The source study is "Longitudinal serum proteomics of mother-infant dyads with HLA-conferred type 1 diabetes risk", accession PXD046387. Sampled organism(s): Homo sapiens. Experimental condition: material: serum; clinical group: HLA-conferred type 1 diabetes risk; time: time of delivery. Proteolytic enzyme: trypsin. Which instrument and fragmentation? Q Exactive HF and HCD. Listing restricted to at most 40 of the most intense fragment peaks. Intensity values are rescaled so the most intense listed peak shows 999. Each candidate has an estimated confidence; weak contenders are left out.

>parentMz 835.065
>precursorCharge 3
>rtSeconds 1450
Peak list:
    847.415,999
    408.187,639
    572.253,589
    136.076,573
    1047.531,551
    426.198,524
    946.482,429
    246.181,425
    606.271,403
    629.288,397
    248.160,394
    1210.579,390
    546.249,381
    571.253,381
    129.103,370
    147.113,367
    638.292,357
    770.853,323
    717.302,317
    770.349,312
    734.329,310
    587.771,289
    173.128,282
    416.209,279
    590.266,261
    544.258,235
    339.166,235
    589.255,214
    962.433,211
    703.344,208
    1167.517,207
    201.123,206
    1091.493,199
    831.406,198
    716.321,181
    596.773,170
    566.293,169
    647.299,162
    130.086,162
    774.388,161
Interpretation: VTDHIHAGMETTYTVLQNEDTK (high, 99%)
Modified residues: none
Formula: C106H167N29O39S
Bonds covered: 15 of 21
Protein: Ceruloplasmin (CP, P00450)
Protein positions: 1042-1063
Organism: Homo sapiens
Measured neutral mass: 2502.173 Da
Specificity: one end was not made by the enzyme
Residues the ladder does not order: V1-T2, D3-I5, M9-E10, N18-D20
Ions assigned:
  847.415 y7+
  136.076 Y immonium
  1047.531 y9+
  946.482 y8+
  606.271 y5+
  248.160 y2+
  546.249 b10++
  129.103 y1-H2O+
  147.113 y1+
  638.292 b12-H2O++
  770.853 b14-H2O++ iso1
  717.302 y6-NH3+
  770.349 b14-H2O++
  734.329 y6+
  587.771 b11-H2O++
  173.128 a2+
  416.209 b8++
  703.344 b6+
  201.123 b2+
  1091.493 b10+
  831.406 b8+
  716.321 y6-H2O+
  596.773 b11++
  566.293 b5+
  647.299 b12++
  130.086 y1-NH3+
  774.388 b7+